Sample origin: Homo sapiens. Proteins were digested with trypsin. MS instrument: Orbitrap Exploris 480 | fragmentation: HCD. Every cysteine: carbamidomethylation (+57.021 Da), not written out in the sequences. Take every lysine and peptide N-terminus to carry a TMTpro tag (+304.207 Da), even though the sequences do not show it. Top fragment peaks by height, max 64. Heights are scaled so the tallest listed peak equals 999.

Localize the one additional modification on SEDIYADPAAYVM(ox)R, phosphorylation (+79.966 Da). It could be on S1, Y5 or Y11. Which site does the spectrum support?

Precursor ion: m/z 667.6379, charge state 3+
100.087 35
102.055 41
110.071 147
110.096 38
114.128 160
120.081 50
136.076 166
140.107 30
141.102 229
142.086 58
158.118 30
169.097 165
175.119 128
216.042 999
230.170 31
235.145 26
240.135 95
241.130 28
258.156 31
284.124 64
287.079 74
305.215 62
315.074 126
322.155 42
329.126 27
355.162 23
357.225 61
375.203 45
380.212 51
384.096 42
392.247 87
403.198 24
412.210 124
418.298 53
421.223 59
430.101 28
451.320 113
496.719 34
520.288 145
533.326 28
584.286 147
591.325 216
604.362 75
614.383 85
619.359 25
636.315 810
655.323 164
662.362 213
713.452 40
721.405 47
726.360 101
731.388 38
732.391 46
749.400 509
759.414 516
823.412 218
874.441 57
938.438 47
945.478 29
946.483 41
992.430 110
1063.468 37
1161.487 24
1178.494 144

Evidence: b1 at 392.247, b3 at 636.315 and b4 at 749.400. Fits Y5. Does not fit S1. Supporting ion data: y4 at 584.286, y5 at 655.323 and y7 at 823.412. Fit: Y5, not Y11. Answer: Y5 (SEDIY(ph)ADPAAYVM(ox)R).

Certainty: 0.99
Annotation:
imm E 102.06
imm Y 136.08
y1 175.12
imm Y(ph) 216.04
int(PAA) 240.14
y2-CH4SO 258.16
int(ADP) 284.12
tag ion 305.22
y2 322.16
int(ADPA) 355.16
y3-CH4SO 357.23
y7-CH4SO++ 380.21
b1 392.25
int(PAAY) 403.20
y7++ 412.21
y3 421.22
int(Y(ph)AD) 430.10
y4-CH4SO 520.29
y4 584.29
y5-CH4SO 591.33
b3 636.32
y5 655.32
y6-CH4SO 662.36
a4 721.41
y6 726.36
b4-H2O 731.39
b4 749.40
y7-CH4SO 759.41
y7 823.41
y8-CH4SO 874.44
y8 938.44
y9-CH4SO 945.48
b5 992.43
b6 1063.47
b7 1178.49